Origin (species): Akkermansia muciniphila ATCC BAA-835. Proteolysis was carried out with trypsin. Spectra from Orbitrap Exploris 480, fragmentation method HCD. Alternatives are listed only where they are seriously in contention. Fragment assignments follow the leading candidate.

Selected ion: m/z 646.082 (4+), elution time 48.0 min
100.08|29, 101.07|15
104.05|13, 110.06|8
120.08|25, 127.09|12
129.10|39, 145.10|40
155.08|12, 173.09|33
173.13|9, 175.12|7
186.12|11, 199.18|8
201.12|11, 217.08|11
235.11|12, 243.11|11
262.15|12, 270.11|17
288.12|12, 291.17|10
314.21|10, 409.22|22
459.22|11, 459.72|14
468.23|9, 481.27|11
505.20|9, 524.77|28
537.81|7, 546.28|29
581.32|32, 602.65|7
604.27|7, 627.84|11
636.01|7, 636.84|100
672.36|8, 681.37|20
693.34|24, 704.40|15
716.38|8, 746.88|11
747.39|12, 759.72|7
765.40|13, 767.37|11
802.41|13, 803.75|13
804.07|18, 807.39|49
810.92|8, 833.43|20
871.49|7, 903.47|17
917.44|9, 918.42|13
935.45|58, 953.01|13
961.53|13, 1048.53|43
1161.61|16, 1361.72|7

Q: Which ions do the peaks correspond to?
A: y1 +R (175.12), y2 +S (262.15), y3 +F (409.22), y4 +H (546.28), y5 +F (693.34), y6 +N (807.39), y7 +Q (935.45), y7^2 (468.23), y8 +L (1048.53), y8^2 (524.77), y9 +L (1161.61), y9^2 (581.32), y11 +SL (1361.72), y11^2 (681.37), y12^2 +M (746.88), y13^2 +Q (810.92), y15^2 +GK (903.47), y15^3 (602.65), y16^2 +V (953.01), y18^3 +NQ (716.38), y19^3 +F (765.40), y20^3 +D (803.75), b2 +AT (173.09), b3 +D (288.12), y7-H2O (917.44), y7-NH3 (918.42), y7-H2O^2 (459.22), y7-NH3^2 (459.72), y11-H2O^2 (672.36), y13-NH3^2 (802.41), b2-H2O (155.08), b3-H2O (270.11), a2 (145.10), internal SL-CO (173.13), internal GK (186.12), internal SL (201.12), internal TD (217.08), internal FS (235.11), internal NQ (243.11), internal DFNQ (505.20), Imm-Q (101.07), Imm-M (104.05), Imm-F (120.08), y12^2 13C (747.39)

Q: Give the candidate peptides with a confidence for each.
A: ATDFNQVGKQMSLLLQNFHFSR (prob. 99%)

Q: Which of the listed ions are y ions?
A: y1, y2, y3, y4, y5, y6, y7, y8, y9, y11, y12, y13, y15, y16, y18, y19 and y20.

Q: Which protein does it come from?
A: Carboxyl-terminal protease (Amuc_1631, B2UM07), residues 38 to 59.

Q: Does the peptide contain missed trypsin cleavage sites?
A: 1; cleavage was missed after K9.

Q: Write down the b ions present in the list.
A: b2 and b3.